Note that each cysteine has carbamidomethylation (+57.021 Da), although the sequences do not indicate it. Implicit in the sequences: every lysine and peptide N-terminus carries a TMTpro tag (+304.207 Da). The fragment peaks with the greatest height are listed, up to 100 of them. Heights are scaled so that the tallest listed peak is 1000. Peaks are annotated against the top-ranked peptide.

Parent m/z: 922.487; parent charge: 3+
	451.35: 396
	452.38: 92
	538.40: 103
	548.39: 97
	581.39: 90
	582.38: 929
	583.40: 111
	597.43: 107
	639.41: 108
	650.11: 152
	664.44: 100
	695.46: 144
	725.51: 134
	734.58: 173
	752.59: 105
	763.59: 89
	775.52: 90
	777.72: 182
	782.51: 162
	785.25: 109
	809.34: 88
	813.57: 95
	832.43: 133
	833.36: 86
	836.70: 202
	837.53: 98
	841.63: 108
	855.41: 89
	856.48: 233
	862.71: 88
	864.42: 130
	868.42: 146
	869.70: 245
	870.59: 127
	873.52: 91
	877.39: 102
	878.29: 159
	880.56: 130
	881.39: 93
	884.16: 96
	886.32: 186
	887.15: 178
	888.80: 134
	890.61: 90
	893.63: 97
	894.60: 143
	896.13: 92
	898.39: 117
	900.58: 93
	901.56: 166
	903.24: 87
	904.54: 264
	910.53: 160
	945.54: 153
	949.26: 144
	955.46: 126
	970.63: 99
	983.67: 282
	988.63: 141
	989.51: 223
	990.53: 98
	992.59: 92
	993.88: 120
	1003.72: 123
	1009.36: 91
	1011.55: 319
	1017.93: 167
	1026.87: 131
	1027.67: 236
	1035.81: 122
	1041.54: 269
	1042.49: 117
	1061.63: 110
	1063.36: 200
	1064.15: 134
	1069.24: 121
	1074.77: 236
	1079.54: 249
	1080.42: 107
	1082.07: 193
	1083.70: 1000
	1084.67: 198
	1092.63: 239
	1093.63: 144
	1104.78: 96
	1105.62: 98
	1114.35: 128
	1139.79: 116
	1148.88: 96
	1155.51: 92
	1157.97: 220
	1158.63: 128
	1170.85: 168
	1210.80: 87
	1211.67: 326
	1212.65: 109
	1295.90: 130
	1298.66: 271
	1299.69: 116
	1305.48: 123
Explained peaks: 451.35 y1 +K, 582.38 y2 +M, 695.46 y3 +I, 782.51 y4 +S, 970.63 y6 +TS, 1027.67 y7 +G, 734.58 y11(2+), 864.42 b5, 1011.55 b6 +F, 1211.67 b8 +SL, 1298.66 b9 +S, 813.57 b12(2+) +PDD, 992.59 b16(2+), 1092.63 b18(2+) +SI, 1083.70 b18-18(2+), 452.38 y1 iso1, 583.40 y2 iso1, 1212.65 b8 iso1, 1299.69 b9 iso1
Best hit: ESELTFSLSPDDLGTSSIMK (99%)
Calculated monoisotopic mass: 2764.4338 Da
Share of listed intensity explained: 31%
Cleavages seen: 11 of 19
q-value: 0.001
From protein: Intermembrane lipid transfer protein VPS13D (VPS13D, Q5THJ4)
Taxon: Homo sapiens
Neutral mass: 2764.439 Da
Order not shown by the fragments: E1-T5, S7-L8, P10-D12, T15-S16

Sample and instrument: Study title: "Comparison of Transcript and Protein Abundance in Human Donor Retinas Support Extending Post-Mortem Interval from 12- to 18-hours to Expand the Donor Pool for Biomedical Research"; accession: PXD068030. Sampled organism(s): Homo sapiens. Experimental condition: material: retina (macular punch inferior to fovea); mixed in multiplex: post-mortem interval 12 h and 18 h, 7 donors; fraction: high pH fraction 27% acetonitrile. The digest was prepared with trypsin. Acquisition details: instrument Orbitrap Eclipse, fragmentation CID. The fragment scans are low resolution (about ±0.5 m/z).